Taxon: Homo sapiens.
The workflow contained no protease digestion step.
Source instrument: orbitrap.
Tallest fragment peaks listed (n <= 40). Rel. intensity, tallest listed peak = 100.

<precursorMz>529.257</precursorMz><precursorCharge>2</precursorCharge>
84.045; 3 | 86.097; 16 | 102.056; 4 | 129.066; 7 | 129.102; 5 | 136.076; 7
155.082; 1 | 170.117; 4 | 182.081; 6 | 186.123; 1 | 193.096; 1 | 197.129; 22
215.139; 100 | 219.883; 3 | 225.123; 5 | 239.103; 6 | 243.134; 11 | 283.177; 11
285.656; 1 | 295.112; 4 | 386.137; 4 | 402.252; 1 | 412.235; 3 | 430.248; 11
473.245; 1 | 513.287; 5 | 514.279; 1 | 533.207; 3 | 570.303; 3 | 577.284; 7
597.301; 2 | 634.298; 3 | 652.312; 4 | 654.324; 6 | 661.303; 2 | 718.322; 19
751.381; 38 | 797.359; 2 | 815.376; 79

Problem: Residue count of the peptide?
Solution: Residues: 9.

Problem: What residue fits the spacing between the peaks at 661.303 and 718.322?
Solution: The spacing of 57.019 matches glycine (G), whose residue mass is 57.021.

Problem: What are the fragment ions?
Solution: 182.08 (y1 +Y) | 239.10 (y2 +G) | 386.14 (y3 +M[Oxidation]) | 533.21 (y4 +F) | 661.30 (y5 +K) | 718.32 (y6 +G) | 815.38 (y7 +P) | 243.13 (b2 +EI) | 597.30 (y5-CH4SO) | 654.32 (y6-CH4SO) | 751.38 (y7-CH4SO) | 225.12 (b2-H2O) | 102.06 (a1) | 215.14 (a2) | 155.08 (internal-PG) | 186.12 (internal-GK) | 283.18 (internal-PGK) | 295.11 (internal-FM[Oxidation]) | 430.25 (internal-PGKF) | 577.28 (internal-PGKFM[Oxidation]) | 634.30 (internal-PGKFM[Oxidation]G) | 84.05 (imm. E-H2O) | 86.10 (imm. L/I) | 136.08 (imm. Y)

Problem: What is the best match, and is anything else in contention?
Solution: EIPGKFM[Oxidation]GY
Est. probability: 99%